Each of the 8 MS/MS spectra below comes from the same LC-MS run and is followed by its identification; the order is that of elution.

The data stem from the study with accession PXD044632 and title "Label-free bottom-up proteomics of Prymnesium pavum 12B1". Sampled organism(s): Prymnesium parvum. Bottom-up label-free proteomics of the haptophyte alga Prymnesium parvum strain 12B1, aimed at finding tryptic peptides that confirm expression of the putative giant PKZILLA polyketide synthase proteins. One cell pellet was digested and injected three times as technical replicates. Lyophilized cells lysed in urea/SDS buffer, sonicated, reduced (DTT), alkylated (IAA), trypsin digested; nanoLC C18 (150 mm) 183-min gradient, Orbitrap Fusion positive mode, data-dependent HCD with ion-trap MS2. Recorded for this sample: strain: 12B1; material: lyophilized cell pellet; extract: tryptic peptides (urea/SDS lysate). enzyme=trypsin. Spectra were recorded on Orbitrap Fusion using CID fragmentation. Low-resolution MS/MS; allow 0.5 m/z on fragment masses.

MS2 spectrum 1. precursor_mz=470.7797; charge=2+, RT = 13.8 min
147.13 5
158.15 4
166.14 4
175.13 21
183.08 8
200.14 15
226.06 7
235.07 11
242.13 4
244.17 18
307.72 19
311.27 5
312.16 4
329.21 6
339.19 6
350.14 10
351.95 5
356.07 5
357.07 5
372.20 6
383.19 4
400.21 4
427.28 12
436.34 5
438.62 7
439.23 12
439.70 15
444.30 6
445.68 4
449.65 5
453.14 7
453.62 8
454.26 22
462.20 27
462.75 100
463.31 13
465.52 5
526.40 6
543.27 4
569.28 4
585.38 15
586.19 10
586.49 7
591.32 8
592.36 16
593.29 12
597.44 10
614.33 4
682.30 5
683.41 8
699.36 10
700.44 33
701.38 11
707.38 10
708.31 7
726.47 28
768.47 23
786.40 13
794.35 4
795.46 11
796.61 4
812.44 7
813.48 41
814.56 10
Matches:
1. KLNPNNLK [strong, 90%]
Precursor error: -5.6 ppm
Intensity explained: 25%
Order not fixed by the main ion series: N5-L7
What each peak is:
147.13 5 y1
158.15 4 ?
166.14 4 ?
175.13 21 ?
183.08 8 ?
200.14 15 ?
226.06 7 ?
235.07 11 ?
242.13 4 ?
244.17 18 ?
307.72 19 ?
311.27 5 ?
312.16 4 ?
329.21 6 ?
339.19 6 b3-NH3
350.14 10 y6^2+
351.95 5 ?
356.07 5 ?
357.07 5 ?
372.20 6 ?
383.19 4 ?
400.21 4 ?
427.28 12 ?
436.34 5 b4-NH3
438.62 7 ?
439.23 12 ?
439.70 15 ?
444.30 6 ?
445.68 4 ?
449.65 5 ?
453.14 7 b4
453.62 8 ?
454.26 22 ?
462.20 27 ?
462.75 100 p-NH3^2+
463.31 13 ?
465.52 5 ?
526.40 6 ?
543.27 4 ?
569.28 4 ?
585.38 15 y5
586.19 10 ?
586.49 7 ?
591.32 8 ?
592.36 16 ?
593.29 12 ?
597.44 10 ?
614.33 4 ?
682.30 5 y6-NH3
683.41 8 ?
699.36 10 y6
700.44 33 ?
701.38 11 ?
707.38 10 ?
708.31 7 ?
726.47 28 ?
768.47 23 ?
786.40 13 ?
794.35 4 ?
795.46 11 y7-NH3
796.61 4 y7-NH3 13C
812.44 7 y7
813.48 41 ?
814.56 10 ?

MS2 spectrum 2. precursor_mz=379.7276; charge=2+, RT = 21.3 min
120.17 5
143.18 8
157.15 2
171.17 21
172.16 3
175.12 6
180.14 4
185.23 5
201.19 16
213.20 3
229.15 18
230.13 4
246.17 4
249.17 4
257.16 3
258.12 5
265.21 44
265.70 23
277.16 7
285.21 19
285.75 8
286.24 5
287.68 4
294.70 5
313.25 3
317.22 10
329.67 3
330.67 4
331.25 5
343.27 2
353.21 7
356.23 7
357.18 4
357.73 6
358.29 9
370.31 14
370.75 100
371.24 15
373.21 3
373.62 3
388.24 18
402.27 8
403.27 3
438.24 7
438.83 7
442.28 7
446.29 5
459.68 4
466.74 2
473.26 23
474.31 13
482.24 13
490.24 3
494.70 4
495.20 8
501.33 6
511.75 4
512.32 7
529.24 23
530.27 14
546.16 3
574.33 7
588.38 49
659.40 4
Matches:
1. VASLAAAR [very strong, 99%]
Precursor error: -5.3 ppm
Intensity explained: 40%
Order not fixed by the main ion series: none
What each peak is:
120.17 5 ?
143.18 8 a2
157.15 2 y1-H2O
171.17 21 b2
172.16 3 ?
175.12 6 y1
180.14 4 ?
185.23 5 ?
201.19 16 ?
213.20 3 ?
229.15 18 y2-NH3
230.13 4 ?
246.17 4 y2
249.17 4 ?
257.16 3 ?
258.12 5 b3
265.21 44 ?
265.70 23 ?
277.16 7 ?
285.21 19 ?
285.75 8 ?
286.24 5 ?
287.68 4 ?
294.70 5 ?
313.25 3 ?
317.22 10 y3
329.67 3 ?
330.67 4 ?
331.25 5 ?
343.27 2 a4
353.21 7 b4-H2O
356.23 7 ?
357.18 4 ?
357.73 6 ?
358.29 9 ?
370.31 14 ?
370.75 100 p-H2O^2+
371.24 15 ?
373.21 3 ?
373.62 3 ?
388.24 18 y4
402.27 8 ?
403.27 3 ?
438.24 7 ?
438.83 7 ?
442.28 7 b5
446.29 5 ?
459.68 4 ?
466.74 2 ?
473.26 23 ?
474.31 13 ?
482.24 13 ?
490.24 3 ?
494.70 4 ?
495.20 8 ?
501.33 6 y5
511.75 4 ?
512.32 7 ?
529.24 23 ?
530.27 14 ?
546.16 3 ?
574.33 7 ?
588.38 49 y6
659.40 4 y7

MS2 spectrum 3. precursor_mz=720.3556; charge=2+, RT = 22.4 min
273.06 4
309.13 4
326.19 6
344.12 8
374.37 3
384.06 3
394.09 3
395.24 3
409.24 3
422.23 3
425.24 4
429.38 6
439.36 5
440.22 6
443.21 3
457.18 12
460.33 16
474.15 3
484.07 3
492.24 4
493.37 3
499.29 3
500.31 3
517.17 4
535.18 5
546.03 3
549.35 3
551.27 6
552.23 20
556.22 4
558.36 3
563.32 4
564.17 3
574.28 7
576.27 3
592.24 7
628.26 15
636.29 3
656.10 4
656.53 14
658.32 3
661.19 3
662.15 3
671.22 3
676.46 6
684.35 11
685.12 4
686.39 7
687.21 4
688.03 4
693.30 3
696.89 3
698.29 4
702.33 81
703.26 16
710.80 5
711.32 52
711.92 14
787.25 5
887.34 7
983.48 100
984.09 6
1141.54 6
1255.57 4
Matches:
1. AINGTPVTSDEHAK [very strong, 99%]
Precursor error: -6.0 ppm
Intensity explained: 39%
Order not fixed by the main ion series: A1-I2, G4-T5, P6-V7, S9-K14
What each peak is:
273.06 4 ?
309.13 4 ?
326.19 6 ?
344.12 8 ?
374.37 3 ?
384.06 3 ?
394.09 3 ?
395.24 3 ?
409.24 3 ?
422.23 3 ?
425.24 4 ?
429.38 6 a5
439.36 5 b5-H2O
440.22 6 b5-NH3
443.21 3 ?
457.18 12 b5
460.33 16 ?
474.15 3 ?
484.07 3 ?
492.24 4 ?
493.37 3 ?
499.29 3 ?
500.31 3 ?
517.17 4 ?
535.18 5 ?
546.03 3 ?
549.35 3 ?
551.27 6 ?
552.23 20 ?
556.22 4 ?
558.36 3 ?
563.32 4 ?
564.17 3 ?
574.28 7 ?
576.27 3 ?
592.24 7 ?
628.26 15 y12^2+
636.29 3 b7-NH3
656.10 4 ?
656.53 14 ?
658.32 3 ?
661.19 3 ?
662.15 3 ?
671.22 3 ?
676.46 6 ?
684.35 11 ?
685.12 4 ?
686.39 7 y6
687.21 4 ?
688.03 4 ?
693.30 3 ?
696.89 3 ?
698.29 4 ?
702.33 81 ?
703.26 16 ?
710.80 5 ?
711.32 52 p-H2O^2+
711.92 14 ?
787.25 5 y7
887.34 7 ?
983.48 100 y9
984.09 6 ?
1141.54 6 y11
1255.57 4 y12

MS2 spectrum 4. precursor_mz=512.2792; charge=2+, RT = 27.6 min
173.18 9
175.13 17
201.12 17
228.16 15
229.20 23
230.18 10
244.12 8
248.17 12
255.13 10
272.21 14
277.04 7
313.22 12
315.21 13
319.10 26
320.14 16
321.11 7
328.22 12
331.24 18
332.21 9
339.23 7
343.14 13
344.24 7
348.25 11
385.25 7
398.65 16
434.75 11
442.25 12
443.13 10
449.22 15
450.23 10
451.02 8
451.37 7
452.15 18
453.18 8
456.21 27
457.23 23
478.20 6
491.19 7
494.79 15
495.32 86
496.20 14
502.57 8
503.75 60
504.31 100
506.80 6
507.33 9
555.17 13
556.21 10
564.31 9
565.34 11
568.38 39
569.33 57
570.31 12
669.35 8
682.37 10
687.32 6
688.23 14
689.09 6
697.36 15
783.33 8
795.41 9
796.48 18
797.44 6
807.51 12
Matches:
1. VEVQPGAAPR [very strong, 98%]
Precursor error: -6.9 ppm
Intensity explained: 23%
Order not fixed by the main ion series: V1-E2, P5-A7
What each peak is:
173.18 9 ?
175.13 17 y1
201.12 17 a2
228.16 15 ?
229.20 23 b2
230.18 10 ?
244.12 8 ?
248.17 12 ?
255.13 10 y2-NH3
272.21 14 y2
277.04 7 ?
313.22 12 ?
315.21 13 ?
319.10 26 ?
320.14 16 ?
321.11 7 ?
328.22 12 b3
331.24 18 ?
332.21 9 ?
339.23 7 ?
343.14 13 y3
344.24 7 ?
348.25 11 ?
385.25 7 ?
398.65 16 ?
434.75 11 ?
442.25 12 ?
443.13 10 ?
449.22 15 ?
450.23 10 ?
451.02 8 ?
451.37 7 ?
452.15 18 ?
453.18 8 ?
456.21 27 b4
457.23 23 ?
478.20 6 ?
491.19 7 ?
494.79 15 ?
495.32 86 ?
496.20 14 ?
502.57 8 ?
503.75 60 p-H2O^2+
504.31 100 ?
506.80 6 ?
507.33 9 ?
555.17 13 ?
556.21 10 ?
564.31 9 ?
565.34 11 ?
568.38 39 y6
569.33 57 ?
570.31 12 ?
669.35 8 ?
682.37 10 ?
687.32 6 ?
688.23 14 ?
689.09 6 ?
697.36 15 ?
783.33 8 ?
795.41 9 y8
796.48 18 ?
797.44 6 ?
807.51 12 ?

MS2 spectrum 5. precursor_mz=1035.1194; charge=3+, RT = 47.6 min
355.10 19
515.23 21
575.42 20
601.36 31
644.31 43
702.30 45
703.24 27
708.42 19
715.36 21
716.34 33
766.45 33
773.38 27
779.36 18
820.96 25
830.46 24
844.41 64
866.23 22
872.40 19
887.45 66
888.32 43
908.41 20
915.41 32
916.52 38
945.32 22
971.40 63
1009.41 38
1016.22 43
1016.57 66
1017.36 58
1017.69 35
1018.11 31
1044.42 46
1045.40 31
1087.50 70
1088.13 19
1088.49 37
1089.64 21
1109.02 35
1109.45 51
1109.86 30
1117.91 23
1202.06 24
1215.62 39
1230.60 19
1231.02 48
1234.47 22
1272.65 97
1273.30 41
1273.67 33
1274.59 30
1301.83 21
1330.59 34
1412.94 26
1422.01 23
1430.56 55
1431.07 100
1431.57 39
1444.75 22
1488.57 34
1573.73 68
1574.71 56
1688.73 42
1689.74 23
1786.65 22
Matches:
1. KEADAEAEAEGKADDETAGQAENATGNGEPK [very strong, 99%]
Precursor error: -4.3 ppm
Intensity explained: 58%
Order not fixed by the main ion series: E2-D4, E10-D14, T17-A18, G26-E29, P30-K31
What each peak is:
355.10 19 ?
515.23 21 b5
575.42 20 ?
601.36 31 y6
644.31 43 b6
702.30 45 y7
703.24 27 ?
708.42 19 b14^2+
715.36 21 b7
716.34 33 ?
766.45 33 ?
773.38 27 y8
779.36 18 ?
820.96 25 y25^3+
830.46 24 b16^2+
844.41 64 b8
866.23 22 ?
872.40 19 ?
887.45 66 y9
888.32 43 y9 13C
908.41 20 ?
915.41 32 b9
916.52 38 b18^2+
945.32 22 b19^2+
971.40 63 ?
1009.41 38 b20^2+
1016.22 43 ?
1016.57 66 y10
1017.36 58 ?
1017.69 35 ?
1018.11 31 ?
1044.42 46 b10 or b21^2+
1045.40 31 ?
1087.50 70 y11
1088.13 19 ?
1088.49 37 ?
1089.64 21 ?
1109.02 35 ?
1109.45 51 b22^2+
1109.86 30 ?
1117.91 23 ?
1202.06 24 ?
1215.62 39 y12
1230.60 19 ?
1231.02 48 y25^2+
1234.47 22 ?
1272.65 97 y13
1273.30 41 ?
1273.67 33 ?
1274.59 30 ?
1301.83 21 ?
1330.59 34 y27^2+
1412.94 26 ?
1422.01 23 ?
1430.56 55 ?
1431.07 100 b29^2+
1431.57 39 ?
1444.75 22 y15
1488.57 34 y30^2+
1573.73 68 y16
1574.71 56 y16 13C
1688.73 42 y17
1689.74 23 y17 13C
1786.65 22 ?

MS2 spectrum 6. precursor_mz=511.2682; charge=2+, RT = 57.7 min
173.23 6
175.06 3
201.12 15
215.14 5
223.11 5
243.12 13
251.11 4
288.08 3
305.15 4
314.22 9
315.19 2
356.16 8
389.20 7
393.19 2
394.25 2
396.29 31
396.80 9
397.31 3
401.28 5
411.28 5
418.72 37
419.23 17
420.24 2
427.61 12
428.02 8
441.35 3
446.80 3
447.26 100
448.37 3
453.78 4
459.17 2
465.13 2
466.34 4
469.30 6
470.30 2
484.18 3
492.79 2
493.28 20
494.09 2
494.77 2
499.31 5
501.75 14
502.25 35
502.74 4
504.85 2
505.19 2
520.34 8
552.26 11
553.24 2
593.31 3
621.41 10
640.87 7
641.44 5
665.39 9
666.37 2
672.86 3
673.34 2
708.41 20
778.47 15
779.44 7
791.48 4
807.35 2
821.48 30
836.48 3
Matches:
1. AELSTMTLR [very strong, 99%]
Precursor error: -5.4 ppm
Intensity explained: 19%
Order not fixed by the main ion series: A1-E2, T7-L8
What each peak is:
173.23 6 ?
175.06 3 y1
201.12 15 b2
215.14 5 ?
223.11 5 ?
243.12 13 ?
251.11 4 ?
288.08 3 ?
305.15 4 ?
314.22 9 b3
315.19 2 ?
356.16 8 ?
389.20 7 y3
393.19 2 ?
394.25 2 ?
396.29 31 ?
396.80 9 ?
397.31 3 ?
401.28 5 b4
411.28 5 ?
418.72 37 ?
419.23 17 ?
420.24 2 ?
427.61 12 ?
428.02 8 ?
441.35 3 ?
446.80 3 ?
447.26 100 ?
448.37 3 ?
453.78 4 ?
459.17 2 ?
465.13 2 ?
466.34 4 ?
469.30 6 ?
470.30 2 ?
484.18 3 b5-H2O
492.79 2 ?
493.28 20 ?
494.09 2 ?
494.77 2 ?
499.31 5 ?
501.75 14 ?
502.25 35 ?
502.74 4 ?
504.85 2 ?
505.19 2 ?
520.34 8 y4
552.26 11 ?
553.24 2 ?
593.31 3 ?
621.41 10 y5
640.87 7 ?
641.44 5 ?
665.39 9 ?
666.37 2 ?
672.86 3 ?
673.34 2 ?
708.41 20 y6
778.47 15 ?
779.44 7 ?
791.48 4 ?
807.35 2 ?
821.48 30 y7
836.48 3 ?

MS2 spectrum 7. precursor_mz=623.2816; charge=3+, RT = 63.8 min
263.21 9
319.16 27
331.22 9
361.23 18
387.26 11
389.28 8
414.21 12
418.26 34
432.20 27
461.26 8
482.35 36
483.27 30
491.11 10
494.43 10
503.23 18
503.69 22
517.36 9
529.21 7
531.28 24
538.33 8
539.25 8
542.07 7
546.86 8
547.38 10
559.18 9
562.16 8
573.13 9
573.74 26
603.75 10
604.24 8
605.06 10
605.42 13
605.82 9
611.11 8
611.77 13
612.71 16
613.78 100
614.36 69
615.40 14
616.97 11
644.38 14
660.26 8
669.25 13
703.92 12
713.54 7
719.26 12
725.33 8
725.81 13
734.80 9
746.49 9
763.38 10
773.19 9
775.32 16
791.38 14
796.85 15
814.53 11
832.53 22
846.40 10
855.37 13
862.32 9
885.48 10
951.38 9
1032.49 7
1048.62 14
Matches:
1. GTVEC[Carbamidomethyl]DEASQM[Oxidation]LIVDGK [very strong, 99%]
Precursor error: -5.9 ppm
Intensity explained: 26%
Order not fixed by the main ion series: G1-T2, V3-E4, C5-A8, S9-Q10, D15-K17
What each peak is:
263.21 9 ?
319.16 27 y3
331.22 9 ?
361.23 18 ?
387.26 11 b4
389.28 8 ?
414.21 12 ?
418.26 34 y4
432.20 27 ?
461.26 8 ?
482.35 36 ?
483.27 30 ?
491.11 10 ?
494.43 10 ?
503.23 18 ?
503.69 22 y9^2+
517.36 9 ?
529.21 7 b5-H2O
531.28 24 y5
538.33 8 ?
539.25 8 ?
542.07 7 ?
546.86 8 ?
547.38 10 ?
559.18 9 ?
562.16 8 ?
573.13 9 ?
573.74 26 ?
603.75 10 y11^2+ or b11-H2O^2+
604.24 8 ?
605.06 10 ?
605.42 13 ?
605.82 9 ?
611.11 8 ?
611.77 13 ?
612.71 16 b11^2+
613.78 100 ?
614.36 69 ?
615.40 14 ?
616.97 11 ?
644.38 14 y6
660.26 8 b12-H2O^2+
669.25 13 b12^2+
703.92 12 ?
713.54 7 ?
719.26 12 ?
725.33 8 ?
725.81 13 b13^2+
734.80 9 ?
746.49 9 ?
763.38 10 ?
773.19 9 ?
775.32 16 b14^2+
791.38 14 y7
796.85 15 ?
814.53 11 ?
832.53 22 ?
846.40 10 ?
855.37 13 y15^2+
862.32 9 b8
885.48 10 ?
951.38 9 ?
1032.49 7 ?
1048.62 14 ?

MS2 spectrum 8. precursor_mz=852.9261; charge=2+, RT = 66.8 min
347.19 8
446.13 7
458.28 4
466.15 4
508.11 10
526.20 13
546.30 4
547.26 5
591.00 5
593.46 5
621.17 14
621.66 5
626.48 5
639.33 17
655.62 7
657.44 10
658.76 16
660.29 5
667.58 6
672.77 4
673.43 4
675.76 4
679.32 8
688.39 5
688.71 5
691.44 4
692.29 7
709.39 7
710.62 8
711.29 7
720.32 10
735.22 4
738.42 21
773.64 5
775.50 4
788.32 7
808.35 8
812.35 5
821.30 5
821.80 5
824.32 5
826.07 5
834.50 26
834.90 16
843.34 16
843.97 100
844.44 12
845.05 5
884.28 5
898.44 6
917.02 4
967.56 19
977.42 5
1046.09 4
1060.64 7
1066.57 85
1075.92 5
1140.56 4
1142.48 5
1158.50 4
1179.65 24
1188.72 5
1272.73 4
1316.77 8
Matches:
1. ESATHIVQEYTVATR [very strong, 99%]
Precursor error: -6.0 ppm
Intensity explained: 53%
Order not fixed by the main ion series: E1-A3, Q8-Y10, T11-V12, A13-R15
What each peak is:
347.19 8 y3
446.13 7 ?
458.28 4 ?
466.15 4 ?
508.11 10 b5-H2O
526.20 13 b5
546.30 4 ?
547.26 5 y5
591.00 5 ?
593.46 5 ?
621.17 14 ?
621.66 5 ?
626.48 5 ?
639.33 17 b6
655.62 7 ?
657.44 10 ?
658.76 16 y11^2+
660.29 5 ?
667.58 6 ?
672.77 4 ?
673.43 4 ?
675.76 4 ?
679.32 8 ?
688.39 5 ?
688.71 5 ?
691.44 4 ?
692.29 7 ?
709.39 7 y12^2+
710.62 8 ?
711.29 7 ?
720.32 10 b7-H2O
735.22 4 ?
738.42 21 b7
773.64 5 ?
775.50 4 ?
788.32 7 ?
808.35 8 ?
812.35 5 ?
821.30 5 ?
821.80 5 ?
824.32 5 ?
826.07 5 ?
834.50 26 ?
834.90 16 ?
843.34 16 ?
843.97 100 p-H2O^2+
844.44 12 ?
845.05 5 ?
884.28 5 ?
898.44 6 ?
917.02 4 ?
967.56 19 y8
977.42 5 b9-H2O
1046.09 4 ?
1060.64 7 ?
1066.57 85 y9
1075.92 5 ?
1140.56 4 b10-H2O
1142.48 5 ?
1158.50 4 b10
1179.65 24 y10
1188.72 5 ?
1272.73 4 ?
1316.77 8 y11